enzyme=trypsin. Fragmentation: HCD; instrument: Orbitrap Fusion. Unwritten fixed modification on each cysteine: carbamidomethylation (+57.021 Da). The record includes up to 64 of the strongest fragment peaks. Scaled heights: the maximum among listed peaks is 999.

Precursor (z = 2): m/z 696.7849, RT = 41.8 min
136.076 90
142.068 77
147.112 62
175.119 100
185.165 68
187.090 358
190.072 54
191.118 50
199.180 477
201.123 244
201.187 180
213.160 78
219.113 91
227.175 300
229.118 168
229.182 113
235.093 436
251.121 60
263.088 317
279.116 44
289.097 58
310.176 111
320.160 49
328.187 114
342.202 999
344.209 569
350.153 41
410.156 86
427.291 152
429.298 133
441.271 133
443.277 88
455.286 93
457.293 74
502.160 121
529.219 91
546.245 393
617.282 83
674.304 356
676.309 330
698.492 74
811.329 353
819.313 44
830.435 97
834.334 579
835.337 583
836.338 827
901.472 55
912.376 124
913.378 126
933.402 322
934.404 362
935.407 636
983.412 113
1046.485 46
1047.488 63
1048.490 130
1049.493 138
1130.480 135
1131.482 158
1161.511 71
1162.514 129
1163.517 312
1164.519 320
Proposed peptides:
* MMFATPCEDYK | highly likely
Precursor mass error: -0.5 ppm
Intensity explained: 16%
Neutral mass: 1391.555 Da
Stretches of unproven order: P6-D9
Ions assigned: 136.076 = immonium Y | 147.112 = y1 | 235.093 = a2 | 263.088 = b2 | 310.176 = y2 | 410.156 = b3 | 811.329 = y6 | 912.376 = y7 | 913.378 = y7 M+1 | 983.412 = y8 | 1130.480 = y9 | 1131.482 = y9 M+1